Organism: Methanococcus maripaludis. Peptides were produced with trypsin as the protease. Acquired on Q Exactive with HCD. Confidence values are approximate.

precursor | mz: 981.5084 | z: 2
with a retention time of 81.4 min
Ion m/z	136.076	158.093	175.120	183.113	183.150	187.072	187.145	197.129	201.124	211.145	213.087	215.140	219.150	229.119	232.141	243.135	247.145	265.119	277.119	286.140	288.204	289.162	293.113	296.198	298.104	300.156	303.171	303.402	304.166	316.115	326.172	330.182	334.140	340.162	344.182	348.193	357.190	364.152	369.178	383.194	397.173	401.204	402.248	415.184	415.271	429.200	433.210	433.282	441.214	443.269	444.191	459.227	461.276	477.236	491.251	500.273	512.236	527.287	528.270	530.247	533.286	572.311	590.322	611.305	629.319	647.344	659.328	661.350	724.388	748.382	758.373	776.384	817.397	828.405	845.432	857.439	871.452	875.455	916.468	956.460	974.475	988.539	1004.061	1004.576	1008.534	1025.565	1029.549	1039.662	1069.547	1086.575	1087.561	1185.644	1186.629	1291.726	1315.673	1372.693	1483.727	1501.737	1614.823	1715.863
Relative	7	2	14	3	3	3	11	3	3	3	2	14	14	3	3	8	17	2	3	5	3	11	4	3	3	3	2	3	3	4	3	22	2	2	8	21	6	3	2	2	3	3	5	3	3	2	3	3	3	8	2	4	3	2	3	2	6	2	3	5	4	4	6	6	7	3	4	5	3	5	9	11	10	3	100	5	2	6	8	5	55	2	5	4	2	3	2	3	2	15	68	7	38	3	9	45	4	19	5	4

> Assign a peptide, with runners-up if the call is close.
FVTLEGEVIEPSGAMIGGR, 99%

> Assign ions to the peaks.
{"y1-NH3+": 158.09, "y1+": 175.12, "int VT-H2O": 183.11, "int EG": 187.07, "int TL-CO": 187.15, "int TL-H2O": 197.13, "int VT": 201.12, "int TL": 215.14, "a2+": 219.15, "int EV": 229.12, "y2+": 232.14, "int LE": 243.14, "b2+": 247.15, "int GEV": 286.14, "y3+": 289.16, "int EGE-H2O": 298.10, "int LEG": 300.16, "int EGE": 316.12, "int TLE-H2O": 326.17, "b3-H2O+": 330.18, "int TLE": 344.18, "b3+": 348.19, "int TLEG": 401.20, "y4+": 402.25, "int EGEV": 415.18, "int LEGE": 429.20, "a4+": 433.28, "b4-H2O+": 443.27, "int PSGAM": 444.19, "b4+": 461.28, "y5+": 533.29, "b5-H2O+": 572.31, "b5+": 590.32, "b6+": 647.34, "y7+": 661.35, "y8+": 748.38, "b7-H2O+": 758.37, "b7+": 776.38, "y9-NH3+": 828.41, "y9+": 845.43, "b8-H2O+": 857.44, "b8+": 875.46, "y10-H2O+": 956.46, "y10+": 974.48, "b9+": 988.54, "y11-H2O+": 1069.55, "y11+": 1087.56, "y12+": 1186.63, "y13+": 1315.67, "y14+": 1372.69, "y15-H2O+": 1483.73, "y15+": 1501.74, "y16+": 1614.82, "y17+": 1715.86}